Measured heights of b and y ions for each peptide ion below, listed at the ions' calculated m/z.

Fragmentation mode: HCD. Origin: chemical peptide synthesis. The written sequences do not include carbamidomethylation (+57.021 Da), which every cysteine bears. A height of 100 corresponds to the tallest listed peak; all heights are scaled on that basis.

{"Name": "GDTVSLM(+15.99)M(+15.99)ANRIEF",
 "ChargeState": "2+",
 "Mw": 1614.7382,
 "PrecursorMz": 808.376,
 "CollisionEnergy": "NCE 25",
 "peaks": [[166.086,11,"y_1"],[173.056,2,"b_2"],[274.103,60,"b_3"],[295.129,23,"y_2"],[373.172,32,"b_4"],[408.213,11,"y_3"],[460.204,14,"b_5"],[522.236,5,"y_8²⁺"],[564.314,25,"y_4"],[573.288,11,"b_6"],[578.778,9,"y_9²⁺"],[604.774,100,"b_11²⁺"],[622.294,14,"y_10²⁺"],[661.316,25,"b_12²⁺"],[671.828,11,"y_11²⁺"],[678.357,26,"y_5"],[720.323,7,"b_7"],[722.352,7,"y_12²⁺"],[725.837,42,"b_13²⁺"],[749.394,21,"y_6"],[867.359,4,"b_8"],[896.429,26,"y_7"],[938.396,5,"b_9"],[1043.465,49,"y_8"],[1052.439,5,"b_10"],[1156.549,23,"y_9"],[1208.540,23,"b_11"],[1243.581,81,"y_10"],[1321.624,32,"b_12"],[1342.649,4,"y_11"],[1450.667,2,"b_13"]]}

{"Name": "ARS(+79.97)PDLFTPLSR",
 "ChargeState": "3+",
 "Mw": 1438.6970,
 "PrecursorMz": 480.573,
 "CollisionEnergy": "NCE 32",
 "peaks": [[175.119,8,"y_1"],[228.146,3,"b_2"],[236.648,31,"y_4²⁺"],[262.151,8,"y_2"],[287.171,5,"y_5²⁺"],[304.115,4,"b_5²⁺"],[375.235,17,"y_3"],[395.144,10,"b_3"],[472.288,100,"y_4"],[484.716,3,"b_8²⁺"],[573.336,28,"y_5"],[607.224,38,"b_5"],[720.308,27,"b_6"],[720.404,5,"y_6"],[833.488,1,"y_7"],[867.376,12,"b_7"]]}

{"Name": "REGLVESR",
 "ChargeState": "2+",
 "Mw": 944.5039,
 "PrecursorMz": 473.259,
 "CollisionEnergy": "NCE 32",
 "peaks": [[175.119,28,"y_1"],[262.151,100,"y_2"],[456.257,11,"b_4"],[490.262,5,"y_4"],[555.325,19,"b_5"],[660.367,18,"y_6"],[684.367,72,"b_6"],[771.400,14,"b_7"],[789.410,29,"y_7"]]}

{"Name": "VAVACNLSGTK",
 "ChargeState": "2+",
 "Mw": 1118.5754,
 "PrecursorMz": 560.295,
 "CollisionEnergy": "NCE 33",
 "peaks": [[147.113,5,"y_1"],[171.113,100,"b_2"],[248.160,2,"y_2"],[270.181,23,"b_3"],[305.182,10,"y_3"],[341.218,3,"b_4"],[390.189,9,"y_7²⁺"],[392.214,22,"y_4"],[425.708,7,"y_8²⁺"],[475.242,6,"y_9²⁺"],[505.298,9,"y_5"],[619.341,18,"y_6"],[779.372,48,"y_7"],[850.409,88,"y_8"],[949.477,40,"y_9"],[1020.514,15,"y_10"]]}

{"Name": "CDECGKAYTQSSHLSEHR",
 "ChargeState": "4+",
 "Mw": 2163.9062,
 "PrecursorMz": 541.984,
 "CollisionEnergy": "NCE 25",
 "peaks": [[175.119,14,"y_1"],[276.065,25,"b_2"],[312.178,23,"y_2"],[389.701,5,"y_6²⁺"],[405.107,12,"b_3"],[411.149,6,"b_7²⁺"],[472.560,4,"y_12³⁺"],[476.733,19,"y_8²⁺"],[508.866,23,"b_13³⁺"],[515.259,29,"y_13³⁺"],[528.253,36,"y_4"],[534.266,29,"y_14³⁺"],[540.763,14,"y_9²⁺"],[546.561,25,"b_14³⁺"],[575.572,4,"b_15³⁺"],[587.609,39,"y_15³⁺"],[591.286,71,"y_10²⁺"],[618.586,15,"b_16³⁺"],[622.160,6,"b_5"],[630.623,100,"y_16³⁺"],[641.337,17,"y_5"],[664.272,13,"b_17³⁺"],[668.966,69,"y_17³⁺"],[672.818,31,"y_11²⁺"],[708.337,40,"y_12²⁺"],[762.796,13,"b_13²⁺"]]}

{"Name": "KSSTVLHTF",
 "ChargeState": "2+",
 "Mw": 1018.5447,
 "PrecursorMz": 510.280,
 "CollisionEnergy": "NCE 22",
 "peaks": [[166.086,11,"y_1"],[216.134,7,"b_2"],[267.134,52,"y_2"],[377.216,30,"b_7²⁺"],[404.193,19,"y_3"],[427.740,100,"b_8²⁺"],[503.282,11,"b_5"],[517.277,11,"y_4"],[616.366,22,"b_6"],[717.393,7,"y_6"],[753.425,56,"b_7"],[804.425,22,"y_7"],[891.457,74,"y_8"]]}

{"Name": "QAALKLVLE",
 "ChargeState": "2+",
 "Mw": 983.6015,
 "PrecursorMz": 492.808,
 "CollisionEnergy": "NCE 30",
 "peaks": [[148.060,94,"y_1"],[200.103,19,"b_2"],[261.145,100,"y_2"],[271.140,12,"b_3"],[360.213,3,"y_3"],[384.224,5,"b_4"],[419.281,5,"b_8²⁺"],[512.319,4,"b_5"],[601.392,26,"y_5"],[714.476,12,"y_6"],[724.472,12,"b_7"],[785.513,28,"y_7"],[837.556,3,"b_8"],[856.550,7,"y_8"]]}